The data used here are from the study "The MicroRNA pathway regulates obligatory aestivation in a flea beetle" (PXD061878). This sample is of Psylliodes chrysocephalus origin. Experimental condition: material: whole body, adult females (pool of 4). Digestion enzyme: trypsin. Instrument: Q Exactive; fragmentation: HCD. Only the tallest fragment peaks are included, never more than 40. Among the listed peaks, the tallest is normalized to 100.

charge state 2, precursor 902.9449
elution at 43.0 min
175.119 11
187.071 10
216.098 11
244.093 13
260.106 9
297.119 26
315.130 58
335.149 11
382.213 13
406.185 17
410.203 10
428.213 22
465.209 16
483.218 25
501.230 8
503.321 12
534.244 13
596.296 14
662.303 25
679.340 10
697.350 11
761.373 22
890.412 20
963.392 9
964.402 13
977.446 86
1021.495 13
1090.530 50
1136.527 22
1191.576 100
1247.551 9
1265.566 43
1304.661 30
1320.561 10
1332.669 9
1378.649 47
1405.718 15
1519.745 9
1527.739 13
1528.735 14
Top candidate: EGVNTLTLSEVQQAC[Carbamidomethyl]R
Match confidence: 0.99
PTMs: carbamidomethylation on C15; Formula: C73H125N23O28S; Monoisotopic mass: 1803.8785 Da; Precursor mass error: -1.8 ppm; Explained intensity: 55%; Bond coverage: 14 of 15; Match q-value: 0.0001; Protein match: Mitochondrial proton/calcium exchanger protein (PSYICH_LOCUS748, A0A9P0CIM1)
Assigned peaks:
175.119,y1
187.071,b2
216.098,internal-NT
335.149,y2
406.185,y3
483.218,b5-H2O
501.230,b5
534.244,y4
596.296,y10 2+
662.303,y5
697.350,b7-H2O
761.373,y6
890.412,y7
977.446,y8
1090.530,y9
1191.576,y10
1304.661,y11
1405.718,y12
1519.745,y13